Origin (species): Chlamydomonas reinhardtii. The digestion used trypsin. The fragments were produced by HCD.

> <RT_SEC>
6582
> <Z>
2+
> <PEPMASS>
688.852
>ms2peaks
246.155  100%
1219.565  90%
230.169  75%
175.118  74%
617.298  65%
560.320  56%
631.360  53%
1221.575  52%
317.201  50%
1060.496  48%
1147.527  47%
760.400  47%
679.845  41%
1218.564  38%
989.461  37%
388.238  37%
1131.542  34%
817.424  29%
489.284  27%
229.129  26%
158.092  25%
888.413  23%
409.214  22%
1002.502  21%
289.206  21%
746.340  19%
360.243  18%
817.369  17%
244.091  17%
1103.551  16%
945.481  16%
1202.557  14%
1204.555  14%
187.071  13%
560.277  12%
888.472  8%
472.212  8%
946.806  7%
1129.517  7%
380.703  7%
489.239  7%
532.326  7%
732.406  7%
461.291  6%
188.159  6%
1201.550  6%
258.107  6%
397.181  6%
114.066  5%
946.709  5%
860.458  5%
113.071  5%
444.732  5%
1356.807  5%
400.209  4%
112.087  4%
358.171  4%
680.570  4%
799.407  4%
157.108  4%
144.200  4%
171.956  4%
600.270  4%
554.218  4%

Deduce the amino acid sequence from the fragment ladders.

The precursor ion (m/z 688.852, charge 2+) has a neutral mass of 1375.689 Da.

With water plus a proton (19.018) as the starting point, the y ladder from the C-terminus reads:
y1 175.118: +156.100 = R
y2 246.155: +71.037 = A
y? 489.239: +243.084 = a gap, perhaps D + Q, or E + N, or G + W
y? 560.277: +71.038 = A
y? 617.298: +57.021 = G
y? 746.340: +129.042 = E
y? 817.369: +71.029 = A
y? 888.413: +71.044 = A
y? 989.461: +101.048 = T
y? 1060.496: +71.035 = A
The last y ion falls 316.20 short of MH+, which corresponds to S with the terminal +229.16

Here is the b series, read from the N-terminus and starting from a proton (1.007):
b1 317.201: +316.194 = S with the terminal +229.16
b2 388.238: +71.037 = A
b3 489.284: +101.046 = T
b4 560.320: +71.036 = A
b5 631.360: +71.040 = A
b6 760.400: +129.040 = E
b7 817.424: +57.024 = G
b? 945.481: +128.057 = a gap, perhaps Q, or A + G
b? 1002.502: +57.021 = G
b? 1131.542: +129.040 = E
What remains between the final b ion and the whole peptide (MH+, less water)? 227.14 = a gap, perhaps A + R, or L/I + N, or Q + V

Across the two ladders, b 945.481 to the complement of y 489.239: 57.02 = G

The peptide that matches is (+229.16)-SATAAEGAGGEAR, with a calculated mass of 1375.689 Da.

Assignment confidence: 99%
Peak annotations: 112.09 = R-17 immonium, 157.11 = y(1)-18, 158.09 = y(1)-17, 175.12 = y(1), 187.07 = int. EG, 229.13 = y(2)-17, 230.17 = tag ion, 244.09 = int. GGE, 246.16 = y(2), 258.11 = int. AEG, 289.21 = a(1), 317.20 = b(1), 358.17 = y(3)-17, 360.24 = a(2), 388.24 = b(2), 461.29 = a(3), 472.21 = y(5)-17, 489.24 = y(5), 489.28 = b(3), 532.33 = a(4), 560.28 = y(6), 560.32 = b(4), 600.27 = y(7)-17, 617.30 = y(7), 631.36 = b(5), 679.85 = precursor-18^2+, 732.41 = a(6), 746.34 = y(8), 760.40 = b(6), 799.41 = b(7)-18, 817.37 = y(9), 817.42 = b(7), 888.41 = y(10), 945.48 = b(9), 989.46 = y(11), 1002.50 = b(10), 1060.50 = y(12), 1103.55 = a(11), 1131.54 = b(11)